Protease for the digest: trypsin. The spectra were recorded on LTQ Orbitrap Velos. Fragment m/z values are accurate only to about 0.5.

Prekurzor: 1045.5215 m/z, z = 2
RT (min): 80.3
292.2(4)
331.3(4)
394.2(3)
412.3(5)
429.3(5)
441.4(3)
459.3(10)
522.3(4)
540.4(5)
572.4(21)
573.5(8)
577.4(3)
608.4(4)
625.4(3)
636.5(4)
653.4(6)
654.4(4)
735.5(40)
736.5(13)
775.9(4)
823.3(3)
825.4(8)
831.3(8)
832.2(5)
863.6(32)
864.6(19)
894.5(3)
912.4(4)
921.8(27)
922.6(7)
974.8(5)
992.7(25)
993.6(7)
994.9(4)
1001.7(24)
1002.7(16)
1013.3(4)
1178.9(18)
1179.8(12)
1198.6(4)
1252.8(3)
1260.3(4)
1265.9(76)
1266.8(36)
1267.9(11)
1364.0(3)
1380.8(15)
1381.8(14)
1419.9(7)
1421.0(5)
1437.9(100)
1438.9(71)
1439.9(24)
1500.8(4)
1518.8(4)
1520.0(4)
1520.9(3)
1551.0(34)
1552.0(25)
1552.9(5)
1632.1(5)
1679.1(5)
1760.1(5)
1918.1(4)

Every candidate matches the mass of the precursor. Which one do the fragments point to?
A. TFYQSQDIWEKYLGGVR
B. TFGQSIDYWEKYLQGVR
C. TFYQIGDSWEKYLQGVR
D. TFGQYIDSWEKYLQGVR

C

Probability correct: 0.99
Peak identities: 1437.9 [y12] | 1265.9 [y10] | 1438.9 [y12 iso1] | 735.5 [y6] | 1266.8 [y10 iso1] | 1551.0 [y13] | 863.6 [y7] | 921.8 [y15^2] | 1552.0 [y13 iso1] | 992.7 [y8] | 572.4 [y5] | 864.6 [y7 iso1] | 1178.9 [y9] | 1380.8 [y11] | 1381.8 [y11 iso1] | 736.5 [y6 iso1] | 1179.8 [y9 iso1] | 459.3 [y4] | 825.4 [b7] | 831.3 [y14-18^2] | 573.5 [y5 iso1] | 993.6 [y8 iso1] | 1419.9 [y12-18] | 653.4 [b5] | 412.3 [b3] | 540.4 [b4] | 1679.1 [y14] | 1632.1 [b13] | 1760.1 [b14] | 974.8 [y8-18] | 1421.0 [y12-18 iso1] | 331.3 [y3] | 1500.8 [b12-18] | 775.9 [y13^2] | 522.3 [b4-18] | 912.4 [b8] | 1518.8 [b12] | 636.5 [b5-17] | 894.5 [b8-18] | 441.4 [y4-18] | 625.4 [a5] | 394.2 [b3-18]